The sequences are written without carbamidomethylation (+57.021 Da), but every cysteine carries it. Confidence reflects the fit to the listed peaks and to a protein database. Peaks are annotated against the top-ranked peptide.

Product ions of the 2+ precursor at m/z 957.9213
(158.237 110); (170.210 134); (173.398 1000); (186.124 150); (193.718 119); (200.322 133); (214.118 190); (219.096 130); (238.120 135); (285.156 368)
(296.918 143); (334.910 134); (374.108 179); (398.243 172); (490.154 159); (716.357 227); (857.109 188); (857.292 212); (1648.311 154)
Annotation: 285.156 (b3) | 214.118 (b2) | 398.243 (b4) | 186.124 (a2) | 219.096 (y2)
Suggested sequence: NVAIVYDSNDFDQSQAE
Match probability: 90%
Modified residues: none
Formula: C81H119N21O33
Intensity explained: 25%
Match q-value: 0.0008
Protein match: Leucine-specific-binding protein (livK, A0A0D8FQH3)
Taxon: Ferrimicrobium acidiphilum
Termini: one end was not made by the enzyme
Order not shown by the fragments: N1-V2, V5-Q15, A16-E17

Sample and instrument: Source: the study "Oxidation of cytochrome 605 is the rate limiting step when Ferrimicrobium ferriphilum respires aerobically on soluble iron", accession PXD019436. This one is from Ferrimicrobium acidiphilum DSM 19497. Sample details: run type: fraction series; strain: DSM 19497; material: cells; fraction: basic reverse phase fraction 04. Cleaved with trypsin. Fragmentation: HCD; instrument: Orbitrap Fusion.